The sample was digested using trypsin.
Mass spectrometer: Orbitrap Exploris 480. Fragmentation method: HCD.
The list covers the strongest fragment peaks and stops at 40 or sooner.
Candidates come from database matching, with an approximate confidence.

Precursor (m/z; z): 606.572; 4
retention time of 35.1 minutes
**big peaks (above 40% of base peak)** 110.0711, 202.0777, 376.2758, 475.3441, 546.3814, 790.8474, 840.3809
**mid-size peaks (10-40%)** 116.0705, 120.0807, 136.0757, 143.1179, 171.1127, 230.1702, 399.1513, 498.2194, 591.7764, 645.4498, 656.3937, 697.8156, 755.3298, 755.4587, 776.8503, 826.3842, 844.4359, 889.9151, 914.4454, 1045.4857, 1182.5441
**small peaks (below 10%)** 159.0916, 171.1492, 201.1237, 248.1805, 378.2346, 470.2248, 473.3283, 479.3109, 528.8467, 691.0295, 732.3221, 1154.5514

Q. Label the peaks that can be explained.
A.
immonium H: 110.07
immonium F: 120.08
immonium Y: 136.08
int AV-CO: 143.12
int AV: 171.11
tag ion: 230.17
y(1): 376.28
int PDN[Deamidated]A: 399.15
y(2): 475.34
int PDN[Deamidated]AV: 498.22
y(3): 546.38
b(8)^2: 591.78
y(4): 645.45
b(10)^2: 697.82
b(11)^2: 755.33
b(12)^2: 790.85
b(13)^2: 840.38
b(14)^2: 889.92
b(6): 914.45
b(7): 1045.49
a(8): 1154.55
b(8): 1182.54

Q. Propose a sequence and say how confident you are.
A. [TMT6plex]-TEGYSFMHPDN[Deamidated]AVVVAVK[TMT6plex]
P(correct): 98%

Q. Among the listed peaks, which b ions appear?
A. b6, b7, b8, b10, b11, b12, b13 and b14.